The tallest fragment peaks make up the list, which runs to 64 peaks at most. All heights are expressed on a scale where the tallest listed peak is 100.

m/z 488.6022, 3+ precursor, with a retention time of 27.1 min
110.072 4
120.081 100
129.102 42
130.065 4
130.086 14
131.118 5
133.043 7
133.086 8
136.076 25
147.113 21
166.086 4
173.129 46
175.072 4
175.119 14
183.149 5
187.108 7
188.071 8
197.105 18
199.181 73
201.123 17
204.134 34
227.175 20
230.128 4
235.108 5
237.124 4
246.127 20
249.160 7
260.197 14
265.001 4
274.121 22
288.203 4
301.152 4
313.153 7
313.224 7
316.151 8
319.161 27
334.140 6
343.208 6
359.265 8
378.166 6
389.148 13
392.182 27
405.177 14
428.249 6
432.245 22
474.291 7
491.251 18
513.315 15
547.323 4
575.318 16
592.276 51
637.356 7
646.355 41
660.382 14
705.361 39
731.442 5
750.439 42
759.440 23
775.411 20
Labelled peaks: 147.11: y1 | 204.13: y2 | 319.16: y3 | 432.25: y4 | 592.28: y5 | 705.36: y6 | 313.22: b3 | 428.25: b4 | 575.32: b5 | 646.36: b6 | 759.44: b7 | 129.10: y1-H2O | 130.09: y1-NH3 | 187.11: y2-NH3 | 301.15: y3-H2O | 547.32: a5 | 731.44: a7 | 334.14: ADF internal | 389.15: C[Carbamidomethyl]LD internal | 405.18: ADFA internal | 120.08: immonium F | 133.04: immonium C(cam)
Peptide matches:
1) KLADFALLC[Carbamidomethyl]LDGK | confident
Chemical formula: C66H110N16O19S
Precursor mass error: -0.4 ppm
Matched intensity: 49%
From protein: Lactotransferrin (LTF, P02788)
Position in protein: 586-598
Observed mass: 1462.785 Da
Specificity: one end was not made by the enzyme

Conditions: Sample: Homo sapiens. Proteins were digested with trypsin. The instrument was Q Exactive HF.